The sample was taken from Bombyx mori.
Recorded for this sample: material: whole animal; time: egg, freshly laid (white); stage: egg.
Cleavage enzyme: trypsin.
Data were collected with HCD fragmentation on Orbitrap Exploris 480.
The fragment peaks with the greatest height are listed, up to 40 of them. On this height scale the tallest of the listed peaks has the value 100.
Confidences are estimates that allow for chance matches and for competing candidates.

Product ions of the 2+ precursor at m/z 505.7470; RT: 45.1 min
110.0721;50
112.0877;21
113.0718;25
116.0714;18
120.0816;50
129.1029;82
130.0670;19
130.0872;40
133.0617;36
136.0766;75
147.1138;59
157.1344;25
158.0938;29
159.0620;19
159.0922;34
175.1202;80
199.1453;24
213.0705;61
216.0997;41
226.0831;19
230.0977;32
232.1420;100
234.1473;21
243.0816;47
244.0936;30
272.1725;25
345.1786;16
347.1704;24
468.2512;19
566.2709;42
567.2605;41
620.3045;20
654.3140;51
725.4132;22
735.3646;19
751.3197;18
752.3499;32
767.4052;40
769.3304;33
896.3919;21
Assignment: NELGESSFK
How sure: 0.99
Modifications: none
Calculated mass: 1009.4716 Da
Mass error: +7.7 ppm
Matched intensity: 30%
Cleavages seen: 4 of 8
Species: Bombyx mori
Observed mass: 1009.479 Da
Peak annotations: 120.0816: imm. F, 129.1029: y1-H2O, 130.0872: y1-NH3, 147.1138: y1, 216.0997: a2, 226.0831: b2-H2O, 244.0936: b2, 468.2512: y4, 654.3140: y6, 767.4052: y7